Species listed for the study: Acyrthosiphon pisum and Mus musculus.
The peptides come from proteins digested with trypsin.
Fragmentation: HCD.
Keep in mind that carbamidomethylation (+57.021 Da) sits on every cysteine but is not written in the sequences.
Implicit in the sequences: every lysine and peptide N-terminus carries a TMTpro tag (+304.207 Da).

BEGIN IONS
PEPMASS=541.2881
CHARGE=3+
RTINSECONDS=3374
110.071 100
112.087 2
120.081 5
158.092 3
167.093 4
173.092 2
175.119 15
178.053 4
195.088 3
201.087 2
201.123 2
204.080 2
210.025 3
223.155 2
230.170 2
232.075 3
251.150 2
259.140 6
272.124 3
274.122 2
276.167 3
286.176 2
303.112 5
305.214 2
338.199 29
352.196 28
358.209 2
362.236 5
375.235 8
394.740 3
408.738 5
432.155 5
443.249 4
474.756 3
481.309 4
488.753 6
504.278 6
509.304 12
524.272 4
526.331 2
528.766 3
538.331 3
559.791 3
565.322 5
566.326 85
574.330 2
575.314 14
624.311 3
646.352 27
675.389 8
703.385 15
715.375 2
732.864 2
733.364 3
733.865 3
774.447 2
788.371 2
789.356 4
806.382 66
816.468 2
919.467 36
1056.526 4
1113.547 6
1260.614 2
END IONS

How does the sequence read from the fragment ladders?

Precursor record: m/z 541.2881 | charge 3+ | neutral mass 1620.842 Da.

The y ladder begins at 19.018 (water plus a proton) and is read from the C-terminus:
y1 175.119: +156.101 = R
y2 276.167: +101.048 = T
y3 375.235: +99.068 = V
y4 504.278: +129.043 = E
y5 575.314: +71.036 = A
y6 646.352: +71.038 = A
y7 806.382: +160.030 = C(+57.02)
y8 919.467: +113.085 = L/I
y9 1056.526: +137.059 = H
y10 1113.547: +57.021 = G
y11 1260.614: +147.067 = F
Gap between the last y ion and the whole peptide (MH+): 361.24 = G with the terminal +304.21

b series, reading in from the N-terminus, initial value a proton (1.007):
b1 362.236: +361.229 = G with the terminal +304.21
b2 509.304: +147.068 = F
b3 566.326: +57.022 = G
b4 703.385: +137.059 = H
b5 816.468: +113.083 = L/I

Result: GFGHLCAAEVTR, 1620.837 Da (calculated). The steps do not tell L from I, so the letters chosen there are not shown by the ladders.

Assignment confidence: 0.99
Labelled peaks: imm(H) 110.071; imm(R-NH3) 112.087; imm(F) 120.081; y1-NH3 158.092; int GH-CO 167.093; int AE-CO 173.092; y1 175.119; int GH 195.088; int AE 201.087; int VT 201.123; int CA-CO 204.080; int HL-CO 223.155; int CA 232.075; int HL 251.150; y2-NH3 259.140; int AAE 272.124; int LC 274.122; y2 276.167; int CAA 303.112; tag ion 305.214; b4^2+ 352.196; y3-NH3 358.209; b1 362.236; y3 375.235; b5^2+ 408.738; int CAAE 432.155; a2 481.309; b6^2+ 488.753; y4 504.278; b2 509.304; b7^2+ 524.272; y9^2+ 528.766; a3 538.331; b8^2+ 559.791; b3 566.326; y5 575.314; b9^2+ 624.311; y6 646.352; a4 675.389; b4 703.385; y7-H2O 788.371; y7-NH3 789.356; y7 806.382; b5 816.468; y8 919.467; y9 1056.526; y10 1113.547; y11 1260.614